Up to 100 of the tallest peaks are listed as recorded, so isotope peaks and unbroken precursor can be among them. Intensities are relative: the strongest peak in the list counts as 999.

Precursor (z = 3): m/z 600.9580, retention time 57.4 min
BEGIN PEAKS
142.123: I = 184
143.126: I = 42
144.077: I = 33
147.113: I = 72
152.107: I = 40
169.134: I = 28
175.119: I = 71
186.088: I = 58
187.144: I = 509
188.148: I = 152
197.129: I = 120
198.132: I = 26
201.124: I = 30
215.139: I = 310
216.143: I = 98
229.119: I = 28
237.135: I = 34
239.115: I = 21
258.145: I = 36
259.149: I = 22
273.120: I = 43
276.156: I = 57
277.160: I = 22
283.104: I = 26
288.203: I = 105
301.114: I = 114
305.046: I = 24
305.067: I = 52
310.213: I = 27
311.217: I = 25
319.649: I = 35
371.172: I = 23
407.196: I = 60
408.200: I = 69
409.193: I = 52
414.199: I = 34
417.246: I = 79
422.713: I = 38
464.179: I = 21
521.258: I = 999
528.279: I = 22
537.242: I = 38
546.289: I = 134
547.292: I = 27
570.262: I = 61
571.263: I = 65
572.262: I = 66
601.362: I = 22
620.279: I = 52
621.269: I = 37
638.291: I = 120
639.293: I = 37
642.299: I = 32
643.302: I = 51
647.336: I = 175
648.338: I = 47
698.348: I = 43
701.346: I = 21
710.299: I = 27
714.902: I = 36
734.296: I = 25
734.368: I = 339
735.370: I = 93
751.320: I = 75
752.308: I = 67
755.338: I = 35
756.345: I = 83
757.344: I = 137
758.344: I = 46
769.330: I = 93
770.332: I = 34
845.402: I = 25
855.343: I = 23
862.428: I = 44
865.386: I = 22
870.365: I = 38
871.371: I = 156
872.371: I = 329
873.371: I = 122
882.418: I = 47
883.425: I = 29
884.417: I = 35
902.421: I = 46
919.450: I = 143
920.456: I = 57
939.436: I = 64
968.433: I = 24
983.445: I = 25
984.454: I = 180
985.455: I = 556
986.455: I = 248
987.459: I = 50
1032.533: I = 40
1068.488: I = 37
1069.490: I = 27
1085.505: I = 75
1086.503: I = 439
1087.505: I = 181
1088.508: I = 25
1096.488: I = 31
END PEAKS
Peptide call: (cam)-NEVHTMLGQSTEEIR [likely, 80%]; else NE(cam)VHTMLGQSTEEIR [unlikely, 5%]; else another sequence or form [unlikely, 15%]
The peaks do not settle the modification site.
From protein: Apolipoprotein E (Apoe, P08226); Position in protein: 130-144
Fragment matches (best match): 175.119 y1, 288.203 y2, 417.246 y3, 546.289 y4, 647.336 y5, 734.368 y6, 862.428 y7, 919.450 y8, 1032.533 y9, 701.346 y12²⁺, 301.114 b2, 537.242 b4, 638.291 b5, 319.649 b5²⁺, 769.330 b6, 882.418 b7, 939.436 b8, 528.279 y4-H2O, 845.402 y7-NH3, 422.713 y7-H2O²⁺, 902.421 y8-NH3, 283.104 b2-H2O, 620.279 b5-H2O, 621.269 b5-NH3, 751.320 b6-H2O, 752.308 b6-NH3, 865.386 b7-NH3, 144.077 a1, 273.120 a2, 547.292 y4+i, 639.293 b5+i, 648.338 y5+i, 735.370 y6+i, 770.332 b6+i, 883.425 b7+i, 920.456 y8+i

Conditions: The sample was sourced from Mus musculus. Recorded for this sample: material: cerebrospinal fluid. The peptides result from digestion with trypsin. Run on Q Exactive HF, fragmented with HCD.